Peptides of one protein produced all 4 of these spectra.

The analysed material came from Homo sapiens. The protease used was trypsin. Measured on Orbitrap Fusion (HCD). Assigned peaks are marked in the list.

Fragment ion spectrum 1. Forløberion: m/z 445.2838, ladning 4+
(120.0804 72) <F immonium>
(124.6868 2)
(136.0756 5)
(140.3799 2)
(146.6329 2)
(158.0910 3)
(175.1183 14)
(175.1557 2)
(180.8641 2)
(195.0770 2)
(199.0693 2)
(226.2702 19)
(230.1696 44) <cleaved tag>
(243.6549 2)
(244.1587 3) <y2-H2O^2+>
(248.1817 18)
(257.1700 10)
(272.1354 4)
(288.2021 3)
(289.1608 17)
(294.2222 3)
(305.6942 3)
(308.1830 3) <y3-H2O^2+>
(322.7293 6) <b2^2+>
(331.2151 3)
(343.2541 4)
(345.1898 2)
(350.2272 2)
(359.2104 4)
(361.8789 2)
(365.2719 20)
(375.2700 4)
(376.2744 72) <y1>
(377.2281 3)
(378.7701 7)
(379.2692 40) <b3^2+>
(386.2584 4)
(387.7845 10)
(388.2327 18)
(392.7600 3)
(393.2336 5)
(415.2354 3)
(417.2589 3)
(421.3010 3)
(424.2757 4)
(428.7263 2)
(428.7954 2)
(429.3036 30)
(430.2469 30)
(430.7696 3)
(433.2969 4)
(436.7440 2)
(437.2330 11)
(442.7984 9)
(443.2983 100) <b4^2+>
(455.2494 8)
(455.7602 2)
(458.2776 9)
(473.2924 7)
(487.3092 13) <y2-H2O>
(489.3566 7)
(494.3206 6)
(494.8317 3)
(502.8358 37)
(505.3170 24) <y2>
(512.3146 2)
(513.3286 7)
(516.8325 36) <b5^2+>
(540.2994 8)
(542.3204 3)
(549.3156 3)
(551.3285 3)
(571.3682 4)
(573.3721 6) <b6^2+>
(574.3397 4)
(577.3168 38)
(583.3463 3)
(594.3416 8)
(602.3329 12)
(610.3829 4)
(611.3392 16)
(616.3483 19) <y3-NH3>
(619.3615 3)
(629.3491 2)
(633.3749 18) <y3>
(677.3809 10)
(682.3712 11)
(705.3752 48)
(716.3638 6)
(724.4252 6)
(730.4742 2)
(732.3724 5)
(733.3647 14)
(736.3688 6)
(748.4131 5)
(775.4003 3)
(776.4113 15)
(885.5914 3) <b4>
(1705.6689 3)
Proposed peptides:
- (tmt)-K(tmt)GIQFLQEK(tmt) (very high, 99%)

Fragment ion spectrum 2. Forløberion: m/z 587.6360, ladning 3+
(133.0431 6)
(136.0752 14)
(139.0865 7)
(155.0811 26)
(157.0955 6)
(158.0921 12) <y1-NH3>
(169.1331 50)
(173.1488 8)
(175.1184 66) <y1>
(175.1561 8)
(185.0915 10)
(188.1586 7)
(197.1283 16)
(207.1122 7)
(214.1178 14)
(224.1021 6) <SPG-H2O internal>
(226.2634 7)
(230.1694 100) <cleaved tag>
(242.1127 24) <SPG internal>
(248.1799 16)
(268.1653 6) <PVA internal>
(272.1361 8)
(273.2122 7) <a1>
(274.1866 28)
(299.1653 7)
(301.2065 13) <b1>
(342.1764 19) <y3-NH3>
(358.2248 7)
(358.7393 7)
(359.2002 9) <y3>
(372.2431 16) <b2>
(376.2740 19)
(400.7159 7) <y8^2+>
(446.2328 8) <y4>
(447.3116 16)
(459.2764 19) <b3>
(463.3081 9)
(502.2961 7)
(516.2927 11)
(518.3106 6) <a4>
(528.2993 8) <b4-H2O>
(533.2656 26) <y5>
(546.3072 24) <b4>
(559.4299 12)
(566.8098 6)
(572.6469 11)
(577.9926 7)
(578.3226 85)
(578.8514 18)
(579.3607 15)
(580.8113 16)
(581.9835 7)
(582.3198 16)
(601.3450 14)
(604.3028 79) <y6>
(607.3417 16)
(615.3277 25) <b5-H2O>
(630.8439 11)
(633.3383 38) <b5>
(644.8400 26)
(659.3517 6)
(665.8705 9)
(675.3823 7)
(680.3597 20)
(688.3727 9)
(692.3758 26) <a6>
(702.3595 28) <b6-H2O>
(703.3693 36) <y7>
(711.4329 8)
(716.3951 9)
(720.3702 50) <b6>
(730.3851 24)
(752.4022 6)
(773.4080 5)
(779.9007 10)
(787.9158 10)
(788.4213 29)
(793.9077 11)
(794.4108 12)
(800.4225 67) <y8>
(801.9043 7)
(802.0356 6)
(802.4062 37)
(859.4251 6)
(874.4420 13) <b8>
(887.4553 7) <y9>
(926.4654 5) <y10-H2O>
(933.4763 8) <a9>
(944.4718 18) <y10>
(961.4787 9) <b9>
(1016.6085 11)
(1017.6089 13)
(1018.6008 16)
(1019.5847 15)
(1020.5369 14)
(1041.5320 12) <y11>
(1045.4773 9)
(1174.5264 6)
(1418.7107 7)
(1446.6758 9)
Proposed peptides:
- (tmt)-AASSSSPGSPVASSPSR (very high, 99%)

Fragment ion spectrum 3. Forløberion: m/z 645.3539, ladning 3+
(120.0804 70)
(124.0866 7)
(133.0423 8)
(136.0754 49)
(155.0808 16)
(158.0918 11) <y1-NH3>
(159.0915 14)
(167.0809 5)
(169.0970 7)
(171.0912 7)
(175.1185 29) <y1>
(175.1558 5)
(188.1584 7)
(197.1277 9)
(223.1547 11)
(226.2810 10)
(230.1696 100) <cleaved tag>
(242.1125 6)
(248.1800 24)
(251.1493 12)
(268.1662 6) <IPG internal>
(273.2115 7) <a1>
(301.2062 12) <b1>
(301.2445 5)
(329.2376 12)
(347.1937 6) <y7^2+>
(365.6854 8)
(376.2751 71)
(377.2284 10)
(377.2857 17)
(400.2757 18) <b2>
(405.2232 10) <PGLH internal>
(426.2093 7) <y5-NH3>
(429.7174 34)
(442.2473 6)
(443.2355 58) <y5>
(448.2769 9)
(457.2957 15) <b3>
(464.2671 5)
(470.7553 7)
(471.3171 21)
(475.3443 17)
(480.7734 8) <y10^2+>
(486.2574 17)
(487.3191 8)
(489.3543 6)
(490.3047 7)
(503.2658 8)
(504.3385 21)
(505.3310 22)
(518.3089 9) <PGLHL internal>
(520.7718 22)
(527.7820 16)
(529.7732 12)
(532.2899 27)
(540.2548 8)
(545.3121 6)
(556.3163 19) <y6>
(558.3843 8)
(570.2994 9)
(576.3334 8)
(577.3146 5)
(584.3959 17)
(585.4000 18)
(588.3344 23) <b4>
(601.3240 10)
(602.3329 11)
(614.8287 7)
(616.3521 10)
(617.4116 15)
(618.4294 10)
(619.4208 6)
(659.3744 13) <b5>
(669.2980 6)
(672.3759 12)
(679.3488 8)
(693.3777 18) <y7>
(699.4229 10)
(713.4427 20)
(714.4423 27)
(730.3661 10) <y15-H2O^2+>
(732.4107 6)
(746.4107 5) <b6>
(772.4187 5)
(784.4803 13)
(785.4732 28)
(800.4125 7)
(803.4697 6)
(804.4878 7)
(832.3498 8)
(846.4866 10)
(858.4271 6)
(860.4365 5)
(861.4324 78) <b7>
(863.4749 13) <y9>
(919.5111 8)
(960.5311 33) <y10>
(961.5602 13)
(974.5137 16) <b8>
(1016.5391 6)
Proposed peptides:
- (tmt)-AVGMASDIPGLHLPGGGR (very high, 99%)

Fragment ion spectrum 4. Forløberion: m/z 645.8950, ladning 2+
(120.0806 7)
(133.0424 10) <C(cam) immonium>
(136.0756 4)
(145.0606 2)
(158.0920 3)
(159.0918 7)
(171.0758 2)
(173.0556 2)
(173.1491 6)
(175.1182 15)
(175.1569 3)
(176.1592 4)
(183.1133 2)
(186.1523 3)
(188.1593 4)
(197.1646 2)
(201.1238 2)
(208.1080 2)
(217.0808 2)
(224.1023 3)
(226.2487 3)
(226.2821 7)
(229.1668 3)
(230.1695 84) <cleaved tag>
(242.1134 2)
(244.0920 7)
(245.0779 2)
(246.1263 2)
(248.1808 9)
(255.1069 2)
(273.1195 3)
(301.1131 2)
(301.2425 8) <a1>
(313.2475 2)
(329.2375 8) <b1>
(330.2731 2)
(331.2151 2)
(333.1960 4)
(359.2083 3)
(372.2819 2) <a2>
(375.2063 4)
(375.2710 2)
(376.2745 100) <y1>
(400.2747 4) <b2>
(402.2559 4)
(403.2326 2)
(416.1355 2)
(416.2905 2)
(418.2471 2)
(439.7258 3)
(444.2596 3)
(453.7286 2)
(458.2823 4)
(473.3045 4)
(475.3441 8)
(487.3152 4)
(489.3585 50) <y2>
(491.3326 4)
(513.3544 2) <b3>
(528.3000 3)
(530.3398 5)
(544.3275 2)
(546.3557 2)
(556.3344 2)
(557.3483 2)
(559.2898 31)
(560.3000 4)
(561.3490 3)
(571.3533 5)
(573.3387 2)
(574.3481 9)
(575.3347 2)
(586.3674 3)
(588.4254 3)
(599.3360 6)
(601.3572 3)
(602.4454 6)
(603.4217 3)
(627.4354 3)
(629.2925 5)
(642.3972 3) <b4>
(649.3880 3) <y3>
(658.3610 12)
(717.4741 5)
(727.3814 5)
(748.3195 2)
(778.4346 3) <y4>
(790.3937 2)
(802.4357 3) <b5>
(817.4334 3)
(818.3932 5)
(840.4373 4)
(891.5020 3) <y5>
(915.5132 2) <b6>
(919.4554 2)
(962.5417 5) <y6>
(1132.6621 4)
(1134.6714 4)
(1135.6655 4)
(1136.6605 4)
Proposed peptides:
- (tmt)-VALEC(cam)IK(tmt) (very high, 99%)

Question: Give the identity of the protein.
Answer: Golgi-specific brefeldin A-resistance guanine nucleotide exchange factor 1 (GBF1, Q92538).